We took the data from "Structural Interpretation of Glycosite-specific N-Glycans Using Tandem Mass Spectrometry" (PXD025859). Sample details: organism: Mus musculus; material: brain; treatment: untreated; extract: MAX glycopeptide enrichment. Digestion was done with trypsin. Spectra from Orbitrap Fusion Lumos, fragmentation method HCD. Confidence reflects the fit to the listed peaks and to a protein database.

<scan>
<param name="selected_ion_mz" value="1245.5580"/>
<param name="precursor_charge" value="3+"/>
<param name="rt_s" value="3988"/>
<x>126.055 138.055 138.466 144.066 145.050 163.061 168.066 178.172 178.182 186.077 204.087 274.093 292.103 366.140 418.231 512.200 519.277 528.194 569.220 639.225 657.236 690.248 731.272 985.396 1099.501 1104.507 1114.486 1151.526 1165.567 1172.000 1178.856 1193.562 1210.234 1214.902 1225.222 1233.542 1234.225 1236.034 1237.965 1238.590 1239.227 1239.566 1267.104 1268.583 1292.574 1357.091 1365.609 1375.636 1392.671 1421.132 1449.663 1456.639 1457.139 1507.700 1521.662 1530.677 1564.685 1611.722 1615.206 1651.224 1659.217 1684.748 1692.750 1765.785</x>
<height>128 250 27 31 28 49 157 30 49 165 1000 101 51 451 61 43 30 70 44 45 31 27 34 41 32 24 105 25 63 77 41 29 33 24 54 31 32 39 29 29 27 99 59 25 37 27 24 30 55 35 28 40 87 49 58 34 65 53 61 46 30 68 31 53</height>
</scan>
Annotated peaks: 418.231 (y4); 519.277 (y5 +T); 1365.609 (y13); 1114.486 (y20(2+)); 1172.000 (y21(2+) +D); 1236.034 (y22(2+) +Q); 1292.574 (y23(2+) +L); 1357.091 (y24(2+) +E); 1421.132 (y25(2+) +Q); 1456.639 (y26(2+) +A); 1564.685 (y28(2+) +SQ[Deamidated]); 1615.206 (y29(2+) +T); 1178.856 (y32(3+) +FSA); 1151.526 (b11); 1392.671 (b13 +LQ); 1507.700 (b14 +D); 1659.217 (b30(2+)); 1233.542 (y12-NH3); 1375.636 (b13-NH3); 1239.566 (precursor-H2O(3+)); 1457.139 (y26(2+) isotope)
Call: VTFSATSQ[Deamidated]AQELQDPSQHSYYDSGLEESETPSSK (0.60); or VTFSATSQAQ[Deamidated]ELQDPSQHSYYDSGLEESETPSSK (0.25)
Neutral mass: 3733.652 Da